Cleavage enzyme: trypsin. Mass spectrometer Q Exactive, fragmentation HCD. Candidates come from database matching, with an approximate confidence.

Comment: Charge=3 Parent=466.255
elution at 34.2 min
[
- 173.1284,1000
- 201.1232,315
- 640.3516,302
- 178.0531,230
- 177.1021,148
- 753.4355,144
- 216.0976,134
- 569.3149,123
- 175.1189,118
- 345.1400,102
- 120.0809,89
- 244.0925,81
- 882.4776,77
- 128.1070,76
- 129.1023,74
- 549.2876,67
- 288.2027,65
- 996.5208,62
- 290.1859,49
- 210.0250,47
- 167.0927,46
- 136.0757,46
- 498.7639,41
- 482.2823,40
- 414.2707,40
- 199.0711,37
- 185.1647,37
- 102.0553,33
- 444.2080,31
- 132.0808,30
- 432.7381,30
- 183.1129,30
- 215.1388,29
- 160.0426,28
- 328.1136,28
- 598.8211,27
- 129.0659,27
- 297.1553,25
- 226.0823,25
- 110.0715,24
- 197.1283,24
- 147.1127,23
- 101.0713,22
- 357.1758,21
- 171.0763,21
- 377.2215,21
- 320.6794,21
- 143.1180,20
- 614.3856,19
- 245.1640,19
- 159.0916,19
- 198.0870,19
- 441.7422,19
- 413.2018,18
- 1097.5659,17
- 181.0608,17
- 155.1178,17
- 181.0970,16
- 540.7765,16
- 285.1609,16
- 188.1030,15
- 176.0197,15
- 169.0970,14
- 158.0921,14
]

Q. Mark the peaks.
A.
175.1189  y1
288.2027  y2
482.2823  y3
569.3149  y4
285.1609  y4^2
640.3516  y5
320.6794  y5^2
753.4355  y6
377.2215  y6^2
882.4776  y7
441.7422  y7^2
996.5208  y8
498.7639  y8^2
1097.5659  y9
549.2876  y9^2
598.8211  y10^2
201.1232  b2
158.0921  y1-NH3
432.7381  y7-H2O^2
540.7765  y9-NH3^2
183.1129  b2-H2O
173.1284  a2
188.1030  int. TN-CO
198.0870  int. TN-H2O
216.0976  int. TN
226.0823  int. NE-H2O
244.0925  int. NE
345.1400  int. TNE
357.1758  int. NEI
444.2080  int. VTNE
102.0553  immonium E
110.0715  immonium H

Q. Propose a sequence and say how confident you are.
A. SLVTNEIASH[Carbamidomethyl]LR
Reliability: high

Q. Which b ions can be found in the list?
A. b2.

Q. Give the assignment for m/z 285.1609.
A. The peak at m/z 285.1609 is the ion y4^2, which here means the last 4 residues (SHLR), charge 2+.

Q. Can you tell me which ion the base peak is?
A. The ion at m/z 173.1284 is a2, corresponding to the first 2 residues (SL), charge 1+, minus CO.